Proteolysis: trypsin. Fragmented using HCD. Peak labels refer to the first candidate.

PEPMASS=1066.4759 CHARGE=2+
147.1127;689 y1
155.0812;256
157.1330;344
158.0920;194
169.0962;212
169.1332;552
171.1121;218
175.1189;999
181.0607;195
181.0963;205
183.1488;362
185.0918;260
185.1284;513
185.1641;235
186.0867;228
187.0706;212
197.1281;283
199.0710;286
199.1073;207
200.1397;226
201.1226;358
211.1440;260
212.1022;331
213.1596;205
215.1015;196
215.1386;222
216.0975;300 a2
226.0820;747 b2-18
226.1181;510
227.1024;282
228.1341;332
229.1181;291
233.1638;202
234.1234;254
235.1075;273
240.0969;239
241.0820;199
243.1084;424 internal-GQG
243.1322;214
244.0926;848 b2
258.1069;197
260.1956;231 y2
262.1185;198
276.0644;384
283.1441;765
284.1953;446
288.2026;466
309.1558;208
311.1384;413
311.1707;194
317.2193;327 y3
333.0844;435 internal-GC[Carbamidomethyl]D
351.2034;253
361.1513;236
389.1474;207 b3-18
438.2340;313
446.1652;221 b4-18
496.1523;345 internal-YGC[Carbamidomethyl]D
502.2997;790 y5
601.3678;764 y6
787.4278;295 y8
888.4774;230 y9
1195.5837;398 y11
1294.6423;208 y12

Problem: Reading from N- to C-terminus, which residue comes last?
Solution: That is lysine (K).

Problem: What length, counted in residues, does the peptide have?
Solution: Length: 19 residues.

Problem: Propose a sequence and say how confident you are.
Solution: ENYGC[Carbamidomethyl]DVVC[Carbamidomethyl]FTADVGQGIK (prob. 99%)

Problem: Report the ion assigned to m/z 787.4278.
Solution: Ion y8 is the peak at m/z 787.4278: the last 8 residues (ADVGQGIK), charge 1+.

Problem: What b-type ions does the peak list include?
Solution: b2.

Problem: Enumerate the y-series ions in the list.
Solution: y1, y2, y3, y5, y6, y8, y9, y11 and y12.

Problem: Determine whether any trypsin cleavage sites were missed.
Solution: No, none.